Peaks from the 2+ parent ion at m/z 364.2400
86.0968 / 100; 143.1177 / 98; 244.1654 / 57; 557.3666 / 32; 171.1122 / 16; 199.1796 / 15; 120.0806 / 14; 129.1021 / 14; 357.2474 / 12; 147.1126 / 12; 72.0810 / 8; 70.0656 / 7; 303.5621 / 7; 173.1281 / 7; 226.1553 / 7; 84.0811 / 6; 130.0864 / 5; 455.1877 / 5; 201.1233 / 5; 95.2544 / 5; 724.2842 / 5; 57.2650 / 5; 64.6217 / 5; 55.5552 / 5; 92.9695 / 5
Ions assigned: 70.0656 (imm(P)), 84.0811 (imm(K-NH3)), 86.0968 (imm(L/I)), 129.1021 (y1-H2O), 130.0864 (y1-NH3), 143.1177 (a2), 147.1126 (y1), 171.1122 (b2), 173.1281 (internal LS-CO), 201.1233 (internal LS), 226.1553 (y2-H2O), 244.1654 (y2), 357.2474 (y3), 557.3666 (y5)
Match: GLSLLPK, probable
PTMs: none; Chemical formula: C34H62N8O9; Calculated mass: 726.4640 Da; Error: +2.0 ppm; Backbone bonds with an ion: 4 of 6; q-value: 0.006; From protein: Angiopoietin-1 receptor (TEK, Q06807); Measured neutral mass: 726.465 Da; Order not fixed by the main ion series: G1-L2, S3-L4

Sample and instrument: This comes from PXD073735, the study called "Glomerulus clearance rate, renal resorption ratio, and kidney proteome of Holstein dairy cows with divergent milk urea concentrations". Species of origin: Bos taurus. The sample: strain: German Holstein; material: kidney cortex and medulla; medium: total mixed ration, 15% crude protein. Proteolytic enzyme: trypsin. Instrument of acquisition: Q Exactive HF.